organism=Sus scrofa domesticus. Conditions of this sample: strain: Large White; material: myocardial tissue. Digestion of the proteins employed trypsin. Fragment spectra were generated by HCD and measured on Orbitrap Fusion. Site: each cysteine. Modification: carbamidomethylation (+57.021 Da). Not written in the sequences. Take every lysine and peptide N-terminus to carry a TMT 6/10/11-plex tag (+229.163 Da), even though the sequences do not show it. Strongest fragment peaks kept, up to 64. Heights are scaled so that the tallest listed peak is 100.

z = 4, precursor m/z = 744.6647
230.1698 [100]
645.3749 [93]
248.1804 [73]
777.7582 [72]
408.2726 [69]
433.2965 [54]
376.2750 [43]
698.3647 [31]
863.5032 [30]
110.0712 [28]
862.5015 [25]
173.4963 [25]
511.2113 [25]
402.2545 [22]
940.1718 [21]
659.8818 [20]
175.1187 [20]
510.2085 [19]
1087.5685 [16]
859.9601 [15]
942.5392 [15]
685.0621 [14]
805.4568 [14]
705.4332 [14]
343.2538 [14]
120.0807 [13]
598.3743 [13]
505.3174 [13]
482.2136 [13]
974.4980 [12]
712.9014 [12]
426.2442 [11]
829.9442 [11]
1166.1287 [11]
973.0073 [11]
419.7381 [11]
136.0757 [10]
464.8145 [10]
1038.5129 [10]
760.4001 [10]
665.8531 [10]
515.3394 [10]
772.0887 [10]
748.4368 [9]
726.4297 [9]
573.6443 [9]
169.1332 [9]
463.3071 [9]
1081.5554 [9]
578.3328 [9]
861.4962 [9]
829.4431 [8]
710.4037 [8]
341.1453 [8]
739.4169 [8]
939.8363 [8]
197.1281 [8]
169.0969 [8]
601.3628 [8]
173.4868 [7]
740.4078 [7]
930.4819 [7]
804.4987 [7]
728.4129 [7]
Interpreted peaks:
- 376.2750: y1 +K
- 433.2965: y2 +G
- 645.3749: y4 +PD
- 760.4001: y5 +D
- 829.4431: y10(2+)
- 343.2538: b1 +L
- 408.2726: b3(2+) +KD
- 464.8145: b4(2+) +L
- 515.3394: b5(2+) +T
- 659.8818: b8(2+) +SSD
- 710.4037: b9(2+) +T
- 685.0621: b12(3+) +FKE
- 739.4169: b13(3+) +Y
- 1166.1287: b14(2+) +D
- 777.7582: b14(3+)
- 740.4078: precursor-NH3(4+)
- 120.0807: immonium F
- 136.0757: immonium Y
- 230.1698: tag ion
- 829.9442: y10(2+) 13C
Assignment: LKDLTSSDTFKEYDPDGK 0.99
Molecular formula: C122[13C]16H219N25[15N]4O42
Monoisotopic mass: 2974.6311 Da
Precursor error: -0.5 ppm
Bond coverage: 11 of 17
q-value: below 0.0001
Neutral mass: 2974.630 Da
Residues the ladder does not order: K2-D3, S6-D8, F10-E12, P15-D16